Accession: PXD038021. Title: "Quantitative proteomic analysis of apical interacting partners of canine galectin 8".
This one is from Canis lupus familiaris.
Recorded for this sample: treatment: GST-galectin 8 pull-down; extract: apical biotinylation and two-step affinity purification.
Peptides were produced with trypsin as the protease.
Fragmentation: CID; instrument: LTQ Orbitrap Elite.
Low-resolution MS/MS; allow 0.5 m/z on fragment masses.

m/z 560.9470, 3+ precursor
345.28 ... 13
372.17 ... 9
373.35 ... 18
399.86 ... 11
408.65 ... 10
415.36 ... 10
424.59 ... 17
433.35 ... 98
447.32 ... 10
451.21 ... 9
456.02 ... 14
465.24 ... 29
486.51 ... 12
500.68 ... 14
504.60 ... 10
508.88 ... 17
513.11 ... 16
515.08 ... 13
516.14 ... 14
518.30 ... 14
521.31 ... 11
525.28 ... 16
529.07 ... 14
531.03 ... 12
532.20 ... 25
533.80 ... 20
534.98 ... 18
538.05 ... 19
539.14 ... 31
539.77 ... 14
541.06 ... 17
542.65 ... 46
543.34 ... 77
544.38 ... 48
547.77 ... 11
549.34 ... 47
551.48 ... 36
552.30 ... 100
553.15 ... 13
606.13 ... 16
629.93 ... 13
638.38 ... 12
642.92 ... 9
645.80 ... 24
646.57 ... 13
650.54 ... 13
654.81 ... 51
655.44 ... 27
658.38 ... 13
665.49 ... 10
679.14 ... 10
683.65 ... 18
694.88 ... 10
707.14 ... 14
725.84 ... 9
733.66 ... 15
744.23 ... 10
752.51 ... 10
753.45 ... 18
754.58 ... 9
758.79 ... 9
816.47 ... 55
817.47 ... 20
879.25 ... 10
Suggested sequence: GTDVPKW(+31.99)ISIM(+15.99)TER (85%)
Error: +0.2 ppm; Share of listed intensity explained: 32%; Cleavages seen: 6 of 13; Precursor neutral mass: 1679.819 Da
Peaks accounted for:
y4: 552.30
y5: 665.49
y6: 752.51
y7^2+: 433.35
y8^2+: 542.65
y10^2+: 654.81
b4: 373.35
b7: 816.47
b9^2+: 508.88
y4 isotope: 553.15
b7 isotope: 817.47